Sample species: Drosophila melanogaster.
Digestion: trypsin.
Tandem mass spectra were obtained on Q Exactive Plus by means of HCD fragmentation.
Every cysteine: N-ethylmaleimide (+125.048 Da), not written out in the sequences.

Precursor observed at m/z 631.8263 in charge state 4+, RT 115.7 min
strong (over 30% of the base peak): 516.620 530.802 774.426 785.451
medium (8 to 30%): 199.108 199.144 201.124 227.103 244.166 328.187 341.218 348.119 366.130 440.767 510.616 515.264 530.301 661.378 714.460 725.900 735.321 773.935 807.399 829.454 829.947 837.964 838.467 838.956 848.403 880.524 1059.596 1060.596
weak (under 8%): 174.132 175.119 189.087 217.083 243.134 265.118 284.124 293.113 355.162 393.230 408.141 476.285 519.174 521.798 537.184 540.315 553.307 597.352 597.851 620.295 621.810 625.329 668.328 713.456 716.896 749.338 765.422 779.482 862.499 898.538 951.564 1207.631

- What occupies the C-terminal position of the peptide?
  K, lysine.

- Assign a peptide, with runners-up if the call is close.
  1. VVEYEDIEPEGALEAPADKKPPK: confident, 99%

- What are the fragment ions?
  y15 2+ (774.426) | y15 3+ (516.620) | y3 (341.218) | b6 (735.321) | y13 2+ (661.378) | y8 (880.524) | y16-H2O 2+ (829.947) | y2 (244.166) | y14 2+ (725.900) | y8 2+ (440.767) | b2 (199.144) | b7 (848.403) | b3 (328.187) | y9 (951.564) | int. PEGA (355.162) | y9 2+ (476.285) | y11 2+ isotope (597.851) | y15-H2O 2+ (765.422) | y11 2+ (597.352) | y14-H2O 2+ (716.896) | int. EYED (537.184) | int. PADKK (540.315) | int. YED (408.141) | b5 (620.295) | int. PEG (284.124)

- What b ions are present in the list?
  b2, b3, b5, b6 and b7.

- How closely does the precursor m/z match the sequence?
  Calculated m/z: 631.8259; error: +0.7 ppm.

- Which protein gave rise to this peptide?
  RE10805p (CG7627-RA, B3DN70), residues 1061 to 1083 (other genes whose proteins hold it: 2).

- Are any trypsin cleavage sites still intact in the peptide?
  It contains 1, located after K19.